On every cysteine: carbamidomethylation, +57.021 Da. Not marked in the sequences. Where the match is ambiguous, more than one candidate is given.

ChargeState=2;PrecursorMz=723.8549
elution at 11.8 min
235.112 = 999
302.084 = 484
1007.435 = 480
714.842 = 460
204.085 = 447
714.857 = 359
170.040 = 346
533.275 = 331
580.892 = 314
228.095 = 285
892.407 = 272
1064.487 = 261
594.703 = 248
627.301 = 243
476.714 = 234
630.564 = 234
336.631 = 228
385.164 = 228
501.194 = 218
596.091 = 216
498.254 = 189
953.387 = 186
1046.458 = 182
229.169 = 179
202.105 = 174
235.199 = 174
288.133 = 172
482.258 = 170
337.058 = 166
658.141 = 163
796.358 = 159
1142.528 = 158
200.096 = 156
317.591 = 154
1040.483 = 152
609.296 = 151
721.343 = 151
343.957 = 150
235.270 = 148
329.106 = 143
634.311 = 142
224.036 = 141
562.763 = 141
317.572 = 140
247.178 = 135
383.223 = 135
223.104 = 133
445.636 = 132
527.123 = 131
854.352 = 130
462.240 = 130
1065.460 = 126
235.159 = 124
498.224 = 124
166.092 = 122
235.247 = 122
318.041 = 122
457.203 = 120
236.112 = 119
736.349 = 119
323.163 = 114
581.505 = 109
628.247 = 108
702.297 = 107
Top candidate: HPATNTVVEDHVK
Est. probability: 90%
Formula: C62H99N19O21 | Monoisotopic mass: 1445.7263 Da | Precursor mass error: -21.4 ppm | Share of listed intensity explained: 19% | Bonds covered: 5 of 12 | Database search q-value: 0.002
Fragment ions: [(235.112, "b2"), (498.254, "y4"), (562.763, "y10-NH3++"), (627.301, "y5"), (714.857, "p-H2O++"), (721.343, "b7"), (1046.458, "b10-H2O"), (1064.487, "b10")]

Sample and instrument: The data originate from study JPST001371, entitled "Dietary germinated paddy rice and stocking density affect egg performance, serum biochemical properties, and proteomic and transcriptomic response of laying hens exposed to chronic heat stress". Taxon: Gallus gallus. Experimental condition: strain: Hy-line Brown; material: serum; heat stress: chronic cyclic 27-35 °C; method: nanoLC-MS/MS Q-TOF positive mode. The proteins underwent trypsin digestion.